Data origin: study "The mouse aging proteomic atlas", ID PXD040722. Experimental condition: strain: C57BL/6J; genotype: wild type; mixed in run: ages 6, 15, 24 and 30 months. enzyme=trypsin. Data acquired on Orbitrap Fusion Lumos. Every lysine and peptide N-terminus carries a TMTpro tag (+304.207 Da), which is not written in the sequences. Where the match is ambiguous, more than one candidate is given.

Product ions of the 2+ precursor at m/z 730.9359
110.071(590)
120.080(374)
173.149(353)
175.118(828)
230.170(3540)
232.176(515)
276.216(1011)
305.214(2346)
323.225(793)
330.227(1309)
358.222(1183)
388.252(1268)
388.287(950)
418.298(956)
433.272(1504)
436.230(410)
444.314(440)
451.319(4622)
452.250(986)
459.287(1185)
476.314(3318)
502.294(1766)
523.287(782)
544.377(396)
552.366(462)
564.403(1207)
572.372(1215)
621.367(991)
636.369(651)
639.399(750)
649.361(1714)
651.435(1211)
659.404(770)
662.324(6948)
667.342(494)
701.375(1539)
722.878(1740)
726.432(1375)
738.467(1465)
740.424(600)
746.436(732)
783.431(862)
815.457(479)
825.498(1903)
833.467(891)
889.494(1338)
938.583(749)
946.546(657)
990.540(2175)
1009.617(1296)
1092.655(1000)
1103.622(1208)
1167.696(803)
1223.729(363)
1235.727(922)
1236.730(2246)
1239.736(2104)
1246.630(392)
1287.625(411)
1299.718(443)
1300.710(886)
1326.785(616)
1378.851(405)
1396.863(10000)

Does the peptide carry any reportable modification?
Yes, it is modified: oxidation on M1.

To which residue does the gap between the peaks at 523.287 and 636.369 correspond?
Observed difference: 113.082. Matching residue: leucine or isoleucine (L/I). Residue mass: 113.084.

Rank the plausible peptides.
M(+15.99)ALSSSLK - confident

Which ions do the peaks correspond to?
| m/z | ion |
|---|---|
| 305.214 | intact tag |
| 451.319 | y1 |
| 452.250 | b1 |
| 459.287 | b2-CH4SO |
| 523.287 | b2 |
| 564.403 | y2 |
| 572.372 | b3-CH4SO |
| 636.369 | b3 |
| 651.435 | y3 |
| 659.404 | b4-CH4SO |
| 738.467 | y4 |
| 746.436 | b5-CH4SO |
| 825.498 | y5 |
| 833.467 | b6-CH4SO |
| 938.583 | y6 |
| 946.546 | b7-CH4SO |
| 1009.617 | y7 |

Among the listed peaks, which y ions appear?
y1, y2, y3, y4, y5, y6 and y7.